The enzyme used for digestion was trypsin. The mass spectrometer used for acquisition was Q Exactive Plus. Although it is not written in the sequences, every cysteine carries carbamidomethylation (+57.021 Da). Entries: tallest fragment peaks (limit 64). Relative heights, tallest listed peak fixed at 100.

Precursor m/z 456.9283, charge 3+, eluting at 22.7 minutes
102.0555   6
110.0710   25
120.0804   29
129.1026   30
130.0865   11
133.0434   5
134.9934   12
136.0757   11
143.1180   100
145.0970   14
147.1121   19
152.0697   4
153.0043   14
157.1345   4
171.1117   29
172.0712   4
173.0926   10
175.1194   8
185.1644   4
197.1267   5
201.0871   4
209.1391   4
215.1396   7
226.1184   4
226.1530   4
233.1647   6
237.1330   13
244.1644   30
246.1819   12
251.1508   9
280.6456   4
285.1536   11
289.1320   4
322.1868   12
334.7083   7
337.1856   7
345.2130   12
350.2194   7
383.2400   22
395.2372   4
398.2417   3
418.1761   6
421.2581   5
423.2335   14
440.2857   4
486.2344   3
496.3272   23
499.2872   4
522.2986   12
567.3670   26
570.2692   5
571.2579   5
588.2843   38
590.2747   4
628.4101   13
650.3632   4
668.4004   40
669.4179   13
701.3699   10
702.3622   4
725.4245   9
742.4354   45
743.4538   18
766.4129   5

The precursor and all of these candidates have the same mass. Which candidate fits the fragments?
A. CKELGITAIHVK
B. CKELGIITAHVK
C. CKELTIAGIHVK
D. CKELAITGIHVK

Select A (CKELGITAIHVK).

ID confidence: 0.99
Assigned peaks: 102.06 is Imm-E; 110.07 is Imm-H; 129.10 is y1-H2O; 130.09 is y1-NH3; 133.04 is a1; 147.11 is y1; 246.18 is y2; 289.13 is b2; 322.19 is internal-AIH; 334.71 is y6++; 350.22 is internal-IHV; 383.24 is y3; 418.18 is b3; 421.26 is internal-AIHV; 423.23 is internal-TAIH; 496.33 is y4; 567.37 is y5; 570.27 is b5-H2O; 571.26 is b5-NH3; 588.28 is b5; 668.40 is y6; 701.37 is b6